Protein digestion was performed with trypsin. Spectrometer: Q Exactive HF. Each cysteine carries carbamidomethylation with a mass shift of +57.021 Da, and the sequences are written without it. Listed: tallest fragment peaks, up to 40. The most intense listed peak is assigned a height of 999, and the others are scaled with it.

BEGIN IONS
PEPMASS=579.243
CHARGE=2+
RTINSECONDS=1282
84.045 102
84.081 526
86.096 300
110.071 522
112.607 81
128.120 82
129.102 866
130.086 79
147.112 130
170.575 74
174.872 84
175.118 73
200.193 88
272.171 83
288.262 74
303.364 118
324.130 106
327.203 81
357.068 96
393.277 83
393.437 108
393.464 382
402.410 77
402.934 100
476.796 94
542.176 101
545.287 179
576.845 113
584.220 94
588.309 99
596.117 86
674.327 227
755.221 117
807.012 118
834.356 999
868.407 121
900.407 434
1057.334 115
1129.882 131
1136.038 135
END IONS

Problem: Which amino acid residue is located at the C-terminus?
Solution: R (arginine).

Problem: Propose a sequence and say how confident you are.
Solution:
#1 ADHCELCPR: firm, 99%

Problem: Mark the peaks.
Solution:
834.36: y6
110.07: Imm-H
86.10: Imm-L/I
674.33: y5
545.29: y4
324.13: b3
84.05: Imm-E-H2O
272.17: y2
175.12: y1

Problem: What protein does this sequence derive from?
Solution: MRH domain-containing protein (A0A3Q0KQP6), residues 263 to 271.

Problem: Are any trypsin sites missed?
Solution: Zero.